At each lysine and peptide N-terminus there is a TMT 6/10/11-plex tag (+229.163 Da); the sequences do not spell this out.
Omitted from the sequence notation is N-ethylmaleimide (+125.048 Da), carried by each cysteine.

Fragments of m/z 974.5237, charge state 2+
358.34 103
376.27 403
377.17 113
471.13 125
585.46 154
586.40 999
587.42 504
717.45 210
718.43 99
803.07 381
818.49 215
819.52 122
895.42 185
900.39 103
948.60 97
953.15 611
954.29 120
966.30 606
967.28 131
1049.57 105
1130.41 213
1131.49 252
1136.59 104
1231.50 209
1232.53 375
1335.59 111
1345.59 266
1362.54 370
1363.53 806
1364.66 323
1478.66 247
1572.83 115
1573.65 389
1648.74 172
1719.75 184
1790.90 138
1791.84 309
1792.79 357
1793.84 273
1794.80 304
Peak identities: 358.34 [b(2) or y(1)-H2O] | 376.27 [y(1)] | 377.17 [y(1) 13C] | 471.13 [b(3)] | 585.46 [b(4)] | 586.40 [y(3)] | 587.42 [y(3) 13C] | 717.45 [y(4)] | 718.43 [y(4) 13C] | 818.49 [y(5)] | 819.52 [y(5) 13C] | 900.39 [b(6)] | 966.30 [p-NH3++] | 1130.41 [b(8)] | 1231.50 [b(9)] | 1345.59 [b(10)-NH3 or y(9)-H2O] | 1362.54 [b(10)] | 1363.53 [y(9)] | 1364.66 [y(9) 13C] | 1572.83 [b(12) or y(11)-H2O]
Rank 1: AGLNCSTETMPIK, secure, 99%
Elemental formula: C78[13C]8H144N18[15N]2O26S2
Monoisotopic mass: 1947.0211 Da
Precursor error: +6.0 ppm
Backbone bonds with an ion: 7 of 12
Source protein: Eukaryotic translation initiation factor 2 subunit 1 (Eif2s1, Q6ZWX6)
Residues: 214-226
Species: Mus musculus
Measured neutral mass: 1947.033 Da
Stretches of unproven order: A1-L3, C5-S6, T7-E8, P11-I12

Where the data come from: organism=Mus musculus. Enzyme: trypsin. Fragmentation by CID; spectra measured on LTQ Orbitrap Velos. Fragments were measured at unit resolution, so match them within 0.5 m/z.